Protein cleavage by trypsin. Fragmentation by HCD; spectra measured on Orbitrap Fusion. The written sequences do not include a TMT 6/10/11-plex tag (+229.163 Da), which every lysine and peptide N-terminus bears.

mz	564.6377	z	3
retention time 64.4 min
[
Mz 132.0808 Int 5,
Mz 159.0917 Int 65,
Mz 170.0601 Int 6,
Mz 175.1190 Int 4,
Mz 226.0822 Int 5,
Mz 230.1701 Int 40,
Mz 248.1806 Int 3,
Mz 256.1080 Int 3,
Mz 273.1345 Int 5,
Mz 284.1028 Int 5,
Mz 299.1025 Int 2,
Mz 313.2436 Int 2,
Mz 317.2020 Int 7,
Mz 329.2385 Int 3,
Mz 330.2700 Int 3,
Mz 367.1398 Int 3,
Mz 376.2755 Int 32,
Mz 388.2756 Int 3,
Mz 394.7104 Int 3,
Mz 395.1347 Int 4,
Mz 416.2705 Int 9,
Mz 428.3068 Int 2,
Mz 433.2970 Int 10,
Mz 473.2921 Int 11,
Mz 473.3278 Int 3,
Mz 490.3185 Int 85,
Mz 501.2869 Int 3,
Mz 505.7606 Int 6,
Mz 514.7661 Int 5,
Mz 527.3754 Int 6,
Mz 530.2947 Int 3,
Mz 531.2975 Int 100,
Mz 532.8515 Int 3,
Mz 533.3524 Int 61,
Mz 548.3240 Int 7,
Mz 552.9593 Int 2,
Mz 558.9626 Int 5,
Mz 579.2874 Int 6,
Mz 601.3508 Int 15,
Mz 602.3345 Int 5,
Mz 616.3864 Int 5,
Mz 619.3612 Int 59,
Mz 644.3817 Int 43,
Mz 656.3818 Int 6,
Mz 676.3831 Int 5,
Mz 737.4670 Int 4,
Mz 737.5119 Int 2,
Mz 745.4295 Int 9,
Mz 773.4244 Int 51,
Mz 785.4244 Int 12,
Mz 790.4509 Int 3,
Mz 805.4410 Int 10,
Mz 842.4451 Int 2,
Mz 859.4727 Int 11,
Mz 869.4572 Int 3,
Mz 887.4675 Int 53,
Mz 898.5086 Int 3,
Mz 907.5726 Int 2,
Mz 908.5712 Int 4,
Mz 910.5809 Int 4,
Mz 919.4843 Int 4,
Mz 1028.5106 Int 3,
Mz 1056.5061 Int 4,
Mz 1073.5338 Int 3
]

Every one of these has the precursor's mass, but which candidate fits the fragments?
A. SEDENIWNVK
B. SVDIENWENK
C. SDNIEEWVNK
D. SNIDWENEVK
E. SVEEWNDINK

Which one? B, SVDIENWENK. The b and y ions that match come to 2 for A, 11 for B, 3 for C, 2 for D and 4 for E.

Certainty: 0.99
Annotated peaks: 376.2755 y1, 490.3185 y2, 619.3612 y3, 805.4410 y4, 919.4843 y5, 317.2020 b1, 416.2705 b2, 531.2975 b3, 644.3817 b4, 773.4244 b5, 887.4675 b6, 473.2921 y2-NH3, 601.3508 y3-H2O, 602.3345 y3-NH3, 394.7104 y4-NH3++, 869.4572 b6-H2O, 388.2756 a2, 616.3864 a4, 745.4295 a5, 859.4727 a6, 558.9626 precursor-NH3+++, 159.0917 immonium W, 230.1701 intact tag